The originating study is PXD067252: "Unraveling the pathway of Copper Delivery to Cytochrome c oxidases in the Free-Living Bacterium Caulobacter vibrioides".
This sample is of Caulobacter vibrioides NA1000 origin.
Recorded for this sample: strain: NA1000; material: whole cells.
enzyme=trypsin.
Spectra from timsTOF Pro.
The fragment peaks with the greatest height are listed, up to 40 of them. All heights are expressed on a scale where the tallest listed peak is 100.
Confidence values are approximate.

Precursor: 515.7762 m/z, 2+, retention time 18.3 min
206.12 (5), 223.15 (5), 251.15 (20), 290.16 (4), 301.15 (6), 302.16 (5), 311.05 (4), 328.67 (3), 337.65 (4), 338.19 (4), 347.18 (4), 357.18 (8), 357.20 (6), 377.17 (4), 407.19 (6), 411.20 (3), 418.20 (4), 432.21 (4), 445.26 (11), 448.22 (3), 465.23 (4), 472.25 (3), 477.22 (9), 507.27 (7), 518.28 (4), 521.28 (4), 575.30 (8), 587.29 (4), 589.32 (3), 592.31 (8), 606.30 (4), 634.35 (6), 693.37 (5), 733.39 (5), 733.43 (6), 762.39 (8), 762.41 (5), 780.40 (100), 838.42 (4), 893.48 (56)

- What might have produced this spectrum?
  HLSTFAQAR (prob. 99%)

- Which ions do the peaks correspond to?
  a2 at 223.15 | b2 at 251.15 | b3 at 338.19 | y3-NH3 at 357.18 | int(STFA) at 407.19 | y4 at 445.26 | precursor-NH3++ at 507.27 | y5-NH3 at 575.30 | y5 at 592.31 | y6 at 693.37 | y7-H2O at 762.39 | y7 at 780.40 | b8-H2O at 838.42 | y8 at 893.48

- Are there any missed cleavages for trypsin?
  No.

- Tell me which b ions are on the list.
  b2 and b3.

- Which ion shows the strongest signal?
  m/z 780.40 represents y7, namely the last 7 residues (STFAQAR), charge 1+.